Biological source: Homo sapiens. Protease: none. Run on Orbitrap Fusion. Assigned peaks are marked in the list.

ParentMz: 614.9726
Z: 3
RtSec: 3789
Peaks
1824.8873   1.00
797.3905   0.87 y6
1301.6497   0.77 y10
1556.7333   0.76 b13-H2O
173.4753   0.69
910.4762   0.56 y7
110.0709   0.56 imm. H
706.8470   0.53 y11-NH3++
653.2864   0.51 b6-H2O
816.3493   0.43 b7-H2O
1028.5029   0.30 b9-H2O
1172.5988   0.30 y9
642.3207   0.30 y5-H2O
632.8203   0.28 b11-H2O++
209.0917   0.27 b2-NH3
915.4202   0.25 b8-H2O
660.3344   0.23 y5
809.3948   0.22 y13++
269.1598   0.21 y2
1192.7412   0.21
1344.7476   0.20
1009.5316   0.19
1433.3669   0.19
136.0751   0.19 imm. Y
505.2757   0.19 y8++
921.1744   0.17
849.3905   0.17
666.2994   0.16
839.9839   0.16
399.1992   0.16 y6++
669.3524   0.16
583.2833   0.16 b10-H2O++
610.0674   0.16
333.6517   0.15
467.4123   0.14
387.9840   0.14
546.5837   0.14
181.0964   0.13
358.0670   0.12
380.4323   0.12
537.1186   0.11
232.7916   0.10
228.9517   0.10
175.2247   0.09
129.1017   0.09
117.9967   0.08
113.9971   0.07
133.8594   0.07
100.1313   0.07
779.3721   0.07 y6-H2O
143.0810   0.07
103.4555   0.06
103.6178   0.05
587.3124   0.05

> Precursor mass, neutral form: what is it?
1841.896 Da, from (m/z − 1.00728) × 3.

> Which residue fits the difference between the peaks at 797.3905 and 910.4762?
A residue mass of 113.0841, that of leucine or isoleucine (L/I), matches the observed gap of 113.0857.

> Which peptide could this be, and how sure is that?
QPSTQEYVLHVYEHL [very strong]

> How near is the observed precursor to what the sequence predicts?
Against the calculated m/z of 614.9722, the error is +0.6 ppm.